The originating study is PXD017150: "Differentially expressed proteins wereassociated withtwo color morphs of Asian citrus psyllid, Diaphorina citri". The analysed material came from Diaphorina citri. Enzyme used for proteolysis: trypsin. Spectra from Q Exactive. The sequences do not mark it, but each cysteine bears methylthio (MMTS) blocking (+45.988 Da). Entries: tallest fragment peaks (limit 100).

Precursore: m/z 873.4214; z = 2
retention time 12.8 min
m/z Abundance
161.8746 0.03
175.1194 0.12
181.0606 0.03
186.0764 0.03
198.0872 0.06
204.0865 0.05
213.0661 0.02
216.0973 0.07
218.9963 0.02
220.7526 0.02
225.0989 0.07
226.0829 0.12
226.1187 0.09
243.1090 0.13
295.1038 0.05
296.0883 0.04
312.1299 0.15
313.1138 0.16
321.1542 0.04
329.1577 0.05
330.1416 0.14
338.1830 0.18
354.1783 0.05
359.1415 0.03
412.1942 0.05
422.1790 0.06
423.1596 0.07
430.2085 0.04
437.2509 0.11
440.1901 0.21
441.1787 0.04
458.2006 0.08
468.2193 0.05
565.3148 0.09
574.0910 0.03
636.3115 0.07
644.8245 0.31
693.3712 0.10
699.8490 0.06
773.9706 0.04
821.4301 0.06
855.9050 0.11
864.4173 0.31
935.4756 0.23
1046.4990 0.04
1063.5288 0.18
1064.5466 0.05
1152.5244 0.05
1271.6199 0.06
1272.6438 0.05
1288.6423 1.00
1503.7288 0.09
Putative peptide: QNSQPQQNQQQVYR (confident, 99%)
Modifications: none
Molecular formula: C71H112N26O26
Bond coverage: 11 of 13
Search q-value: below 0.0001
Taxon: Diaphorina citri
Neutral mass: 1744.828 Da
Fragment matches: y1 (175.1194), internal-SQ-H2O (198.0872), internal-SQ (216.0973), b2-H2O (225.0989), b2-NH3 (226.0829), internal-QP (226.1187), b2 (243.1090), b3-H2O (312.1299), b3-NH3 (313.1138), y2-NH3 (321.1542), b3 (330.1416), y2 (338.1830), internal-QPQ (354.1783), a4 (430.2085), y3 (437.2509), b4-H2O (440.1901), b4-NH3 (441.1787), b4 (458.2006), internal-PQQN (468.2193), y4 (565.3148), y10-NH3^2+ (636.3115), y10^2+ (644.8245), y5 (693.3712), y6 (821.4301), precursor-H2O^2+ (864.4173), y7 (935.4756), y8-NH3 (1046.4990), y8 (1063.5288), y10-NH3 (1271.6199), y10 (1288.6423), y12 (1503.7288)